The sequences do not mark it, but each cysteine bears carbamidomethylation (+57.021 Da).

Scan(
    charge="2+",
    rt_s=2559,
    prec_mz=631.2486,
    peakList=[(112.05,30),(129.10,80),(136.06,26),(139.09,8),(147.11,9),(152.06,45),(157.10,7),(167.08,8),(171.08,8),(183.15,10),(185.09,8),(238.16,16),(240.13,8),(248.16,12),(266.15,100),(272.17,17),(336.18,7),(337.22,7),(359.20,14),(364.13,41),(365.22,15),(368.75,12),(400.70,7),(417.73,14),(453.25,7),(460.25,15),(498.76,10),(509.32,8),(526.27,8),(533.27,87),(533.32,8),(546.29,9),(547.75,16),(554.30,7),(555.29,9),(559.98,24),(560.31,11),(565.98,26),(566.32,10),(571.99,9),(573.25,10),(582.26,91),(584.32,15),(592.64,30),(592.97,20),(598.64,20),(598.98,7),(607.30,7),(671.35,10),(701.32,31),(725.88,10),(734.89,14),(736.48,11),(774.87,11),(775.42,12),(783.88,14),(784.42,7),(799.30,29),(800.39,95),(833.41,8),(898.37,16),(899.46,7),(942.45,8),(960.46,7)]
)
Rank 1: S[Phospho]PVVS[Phospho]GDTSPR - 98%
Molecular formula: C45H78N14O24P2
Monoisotopic mass: 1260.4789 Da
Error: +3.0 ppm
Matched intensity: 42%
Backbone bonds with an ion: 6 of 10
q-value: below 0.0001
Protein's organism: Homo sapiens
Measured neutral mass: 1260.483 Da
Peak assignments: {"157.10": "SP-CO internal", "167.08": "b2-H3PO4", "185.09": "SP internal", "266.15": "b3-H3PO4", "272.17": "y2", "359.20": "y3", "364.13": "b3", "365.22": "b4-H3PO4", "400.70": "y8-H3PO4++", "460.25": "y4", "498.76": "y10-H3PO4++", "547.75": "y10++", "582.26": "precursor-H3PO4++", "701.32": "y7-H3PO4", "799.30": "y7", "800.39": "y8-H3PO4", "898.37": "y8", "899.46": "y9-H3PO4"}

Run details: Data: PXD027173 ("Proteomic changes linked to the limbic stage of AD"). The sample was prepared from Homo sapiens. The sample: material: brain tissue, entorhinal cortex; clinical group: Alzheimer's disease (Braak stage III-IV); extract: Fe(III)-IMAC phosphopeptide enrichment. Proteins were subjected to digestion with trypsin. MS instrument: Q Exactive HF | fragmentation: HCD.